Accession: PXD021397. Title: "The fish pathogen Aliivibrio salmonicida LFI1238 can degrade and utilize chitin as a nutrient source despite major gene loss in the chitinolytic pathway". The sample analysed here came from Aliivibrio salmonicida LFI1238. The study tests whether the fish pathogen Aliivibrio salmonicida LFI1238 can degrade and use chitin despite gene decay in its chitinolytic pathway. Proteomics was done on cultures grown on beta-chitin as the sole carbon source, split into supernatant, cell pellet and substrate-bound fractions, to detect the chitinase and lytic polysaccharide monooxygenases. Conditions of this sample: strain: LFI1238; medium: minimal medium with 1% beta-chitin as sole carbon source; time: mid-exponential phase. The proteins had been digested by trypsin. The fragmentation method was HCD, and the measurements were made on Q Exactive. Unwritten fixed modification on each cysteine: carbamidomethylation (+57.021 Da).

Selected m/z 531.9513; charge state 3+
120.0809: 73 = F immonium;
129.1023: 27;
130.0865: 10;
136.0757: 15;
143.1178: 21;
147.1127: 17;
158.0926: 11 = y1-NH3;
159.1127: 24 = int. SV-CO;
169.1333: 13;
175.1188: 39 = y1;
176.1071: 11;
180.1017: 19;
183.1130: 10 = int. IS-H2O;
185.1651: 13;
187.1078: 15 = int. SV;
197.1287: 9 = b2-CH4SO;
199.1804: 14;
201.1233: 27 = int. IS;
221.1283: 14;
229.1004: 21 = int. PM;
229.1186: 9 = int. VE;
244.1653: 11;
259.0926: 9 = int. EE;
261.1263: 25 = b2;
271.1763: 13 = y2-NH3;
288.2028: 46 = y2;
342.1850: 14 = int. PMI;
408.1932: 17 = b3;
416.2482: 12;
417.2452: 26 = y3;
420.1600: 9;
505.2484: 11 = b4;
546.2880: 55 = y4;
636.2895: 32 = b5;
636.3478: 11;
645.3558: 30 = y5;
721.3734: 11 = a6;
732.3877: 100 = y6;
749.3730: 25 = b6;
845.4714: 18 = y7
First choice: IM[Oxidation]FPMIISVEEIR
Assignment confidence: very high
Could also be: none
Mods: oxidation on M2
Elemental formula: C72H120N16O20S2
Calculated mass: 1592.8306 Da
Intensity explained: 76%
Bond coverage: 11 of 12
From protein: Phosphoenolpyruvate-protein phosphotransferase (ptsI, B6EJR1)
Organism: Aliivibrio salmonicida
Precursor neutral mass: 1592.832 Da
Residues whose order the peaks leave open: I1-M2